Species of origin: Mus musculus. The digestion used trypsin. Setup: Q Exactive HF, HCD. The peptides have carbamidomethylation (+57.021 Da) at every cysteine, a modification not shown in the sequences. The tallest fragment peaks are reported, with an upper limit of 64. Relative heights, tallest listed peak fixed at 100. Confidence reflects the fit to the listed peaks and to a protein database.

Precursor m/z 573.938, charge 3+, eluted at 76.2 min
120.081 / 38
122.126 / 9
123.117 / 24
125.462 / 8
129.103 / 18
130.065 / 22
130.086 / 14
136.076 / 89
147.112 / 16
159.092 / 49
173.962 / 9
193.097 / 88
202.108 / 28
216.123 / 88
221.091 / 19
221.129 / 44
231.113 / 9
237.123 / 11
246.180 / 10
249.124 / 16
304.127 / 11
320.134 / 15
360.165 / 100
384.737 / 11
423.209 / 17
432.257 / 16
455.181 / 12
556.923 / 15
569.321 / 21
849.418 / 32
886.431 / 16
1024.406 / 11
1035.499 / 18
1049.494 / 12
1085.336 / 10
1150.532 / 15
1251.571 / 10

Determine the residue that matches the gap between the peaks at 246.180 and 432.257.
A gap of 186.077 fits tryptophan (W), residue mass 186.079.

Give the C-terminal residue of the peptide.
Lysine, K.

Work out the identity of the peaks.
y(1) 147.112
y(2) 246.180
y(3) 432.257
y(4) 569.321
y(6) 886.431
y(7) 1049.494
y(8) 1150.532
y(9) 1251.571
b(2) 221.091
y(1)-H2O 129.103
y(1)-NH3 130.086
b(3)-H2O 304.127
a(2) 193.097
internal TF-CO 221.129
internal TF-H2O 231.113
internal TF 249.124
internal HWV 423.209
internal WMH 455.181
imm F 120.081
imm Y 136.076
imm W 159.092

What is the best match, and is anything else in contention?
GYTFTTYWMHWVK
Match probability: 99%

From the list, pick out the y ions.
y1, y2, y3, y4, y6, y7, y8 and y9.

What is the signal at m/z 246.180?
The ion at m/z 246.180 is y(2), corresponding to the last 2 residues (VK), charge 1+.

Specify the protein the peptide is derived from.
ScFv 6H8 protein (scFv 6H8, Q7TQM2), residues 26 to 38.